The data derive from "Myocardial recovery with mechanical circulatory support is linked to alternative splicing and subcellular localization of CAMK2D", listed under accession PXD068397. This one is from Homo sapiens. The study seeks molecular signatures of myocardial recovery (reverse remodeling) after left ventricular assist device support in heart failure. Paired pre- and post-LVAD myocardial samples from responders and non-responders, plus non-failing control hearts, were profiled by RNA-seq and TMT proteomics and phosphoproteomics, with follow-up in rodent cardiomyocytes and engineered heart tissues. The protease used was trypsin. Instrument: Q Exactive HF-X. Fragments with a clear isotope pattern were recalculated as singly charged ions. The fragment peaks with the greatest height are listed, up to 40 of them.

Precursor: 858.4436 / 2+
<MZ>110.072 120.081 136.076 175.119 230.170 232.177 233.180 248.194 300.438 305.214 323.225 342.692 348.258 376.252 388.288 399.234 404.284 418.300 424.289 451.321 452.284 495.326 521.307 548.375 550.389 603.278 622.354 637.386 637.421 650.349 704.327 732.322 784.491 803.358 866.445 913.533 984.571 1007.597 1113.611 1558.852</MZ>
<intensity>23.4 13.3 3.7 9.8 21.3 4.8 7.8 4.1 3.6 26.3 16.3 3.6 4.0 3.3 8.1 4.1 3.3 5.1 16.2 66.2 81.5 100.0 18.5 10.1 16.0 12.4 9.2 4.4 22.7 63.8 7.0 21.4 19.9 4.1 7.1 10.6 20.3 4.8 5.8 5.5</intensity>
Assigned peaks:
ion	m/z
y1 +K[+304.2071]	451.321
y2 +V	550.389
y3 +S	637.421
y4 +F	784.491
y5 +E	913.533
y6 +A	984.571
y7 +E	1113.611
b1 +[+304.2071]-F	452.284
b2 +C[+47.9847]	603.278
b3 +E	732.322
b4 +A	803.358
a1	424.289
a3	704.327
immonium F	120.081
cleaved tag	305.214
Potential peptides:
#1 [+304.2071]-FC[+47.9847]EAEFSVK[+304.2071] - good
Chemical formula: C64[13C]14H120N12[15N]4O24S | Calculated mass: 1714.8733 Da | Precursor mass error: -0.4 ppm | Matched intensity: 50% | Backbone bonds with an ion: 8 of 8 | From protein: Extracellular matrix protein 1 (ECM1, Q16610) | Position in protein: 244-252